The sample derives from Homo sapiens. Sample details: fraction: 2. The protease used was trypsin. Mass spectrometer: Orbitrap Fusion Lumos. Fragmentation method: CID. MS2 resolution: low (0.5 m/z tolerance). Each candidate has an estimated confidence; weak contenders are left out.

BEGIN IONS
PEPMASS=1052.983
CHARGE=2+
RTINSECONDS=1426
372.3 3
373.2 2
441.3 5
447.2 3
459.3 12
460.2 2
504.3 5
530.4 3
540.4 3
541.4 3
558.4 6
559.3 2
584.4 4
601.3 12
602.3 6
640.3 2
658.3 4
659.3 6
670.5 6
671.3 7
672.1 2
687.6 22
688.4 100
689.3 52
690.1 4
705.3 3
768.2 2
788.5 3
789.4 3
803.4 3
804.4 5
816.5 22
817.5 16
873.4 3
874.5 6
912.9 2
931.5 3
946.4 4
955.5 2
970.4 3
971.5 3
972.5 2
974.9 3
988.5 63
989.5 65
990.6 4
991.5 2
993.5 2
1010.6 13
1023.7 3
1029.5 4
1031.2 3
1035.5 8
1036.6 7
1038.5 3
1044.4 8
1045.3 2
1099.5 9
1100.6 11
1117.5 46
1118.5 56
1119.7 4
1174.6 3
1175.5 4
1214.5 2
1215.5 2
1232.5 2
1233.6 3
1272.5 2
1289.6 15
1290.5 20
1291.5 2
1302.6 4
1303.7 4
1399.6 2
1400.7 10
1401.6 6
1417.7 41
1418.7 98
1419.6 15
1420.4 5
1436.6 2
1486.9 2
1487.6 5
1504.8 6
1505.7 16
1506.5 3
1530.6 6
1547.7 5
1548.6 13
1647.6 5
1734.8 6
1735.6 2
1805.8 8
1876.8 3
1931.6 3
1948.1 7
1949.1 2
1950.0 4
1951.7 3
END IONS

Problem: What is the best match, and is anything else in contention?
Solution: [TMT6plex]-AASVEEGDEGQDSPGGQSR (prob. 0.99)

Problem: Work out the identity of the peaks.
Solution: 441.3 b3-H2O, 447.2 y4, 459.3 b3, 460.2 b3+i, 504.3 y5, 530.4 a4, 540.4 b4-H2O, 558.4 b4, 584.4 y6-NH3, 601.3 y6, 602.3 y6+i, 671.3 y7-NH3, 687.6 b5, 688.4 y7, 689.3 y7+i, 788.5 a6, 803.4 y8, 816.5 b6, 873.4 b7, 931.5 y9, 988.5 y10 or b8, 1099.5 y11-H2O or b9-H2O, 1100.6 y11-NH3 or b9-NH3, 1117.5 y11, 1174.6 b10, 1214.5 y12-H2O, 1232.5 y12, 1272.5 y13-NH3, 1289.6 y13, 1302.6 b11, 1399.6 b12-H2O, 1400.7 b12-NH3, 1417.7 b12, 1418.7 y14, 1419.6 y14+i, 1487.6 b13-NH3, 1504.8 b13, 1530.6 y15-NH3, 1547.7 y15

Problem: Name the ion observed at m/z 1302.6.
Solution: Ion: b11. m/z: 1302.6. Corresponds to the first 11 residues (AASVEEGDEGQ), charge 1+.

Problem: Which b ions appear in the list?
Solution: b3, b4, b5, b6, b7, b10, b11, b12 and b13.